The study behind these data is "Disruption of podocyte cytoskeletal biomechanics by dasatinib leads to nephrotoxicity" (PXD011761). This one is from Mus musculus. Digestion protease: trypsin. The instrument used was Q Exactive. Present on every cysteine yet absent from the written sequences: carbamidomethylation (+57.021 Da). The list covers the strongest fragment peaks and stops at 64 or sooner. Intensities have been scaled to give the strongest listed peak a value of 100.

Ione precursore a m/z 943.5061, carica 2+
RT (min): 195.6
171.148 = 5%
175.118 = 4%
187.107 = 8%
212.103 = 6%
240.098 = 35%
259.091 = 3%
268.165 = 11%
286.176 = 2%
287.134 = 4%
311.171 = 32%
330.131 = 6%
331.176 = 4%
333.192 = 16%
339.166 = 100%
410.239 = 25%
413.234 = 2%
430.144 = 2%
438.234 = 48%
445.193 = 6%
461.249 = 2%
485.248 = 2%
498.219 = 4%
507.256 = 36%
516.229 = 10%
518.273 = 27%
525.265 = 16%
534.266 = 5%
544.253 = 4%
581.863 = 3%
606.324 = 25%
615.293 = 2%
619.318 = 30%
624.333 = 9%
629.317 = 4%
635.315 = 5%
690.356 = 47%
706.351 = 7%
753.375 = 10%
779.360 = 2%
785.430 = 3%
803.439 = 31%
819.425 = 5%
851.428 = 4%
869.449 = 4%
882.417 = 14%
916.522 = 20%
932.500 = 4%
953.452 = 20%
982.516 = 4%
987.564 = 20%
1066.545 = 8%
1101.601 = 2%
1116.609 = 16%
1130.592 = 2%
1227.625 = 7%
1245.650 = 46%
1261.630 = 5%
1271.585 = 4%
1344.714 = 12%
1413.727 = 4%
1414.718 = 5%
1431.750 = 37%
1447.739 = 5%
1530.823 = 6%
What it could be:
1) QQVVSVEEALLATGQWK: 99%
Protein match: Thrombospondin-1 (Thbs1, P35441) | Position in protein: 138-154 | Measured neutral mass: 1884.998 Da | Order taken from the database: Q1-V3, W16-K17
Peaks accounted for: 333.192 = y2 +WK, 461.249 = y3 +Q, 518.273 = y4 +G, 619.318 = y5 +T, 690.356 = y6 +A, 803.439 = y7 +L, 916.522 = y8 +L, 987.564 = y9 +A, 1116.609 = y10 +E, 1245.650 = y11 +E, 1344.714 = y12 +V, 1431.750 = y13 +S, 1530.823 = y14 +V, 785.430 = y7-H2O, 1227.625 = y11-H2O, 1413.727 = y13-H2O, 1414.718 = y13-NH3, 240.098 = b2-NH3, 339.166 = b3-NH3, 438.234 = b4-NH3, 525.265 = b5-NH3, 624.333 = b6-NH3, 753.375 = b7-NH3, 882.417 = b8-NH3, 953.452 = b9-NH3, 1066.545 = b10-NH3, 187.107 = int VS, 259.091 = int EE, 268.165 = int VVS-H2O, 286.176 = int VVS, 287.134 = int TGQ, 330.131 = int EEA, 445.193 = int SVEE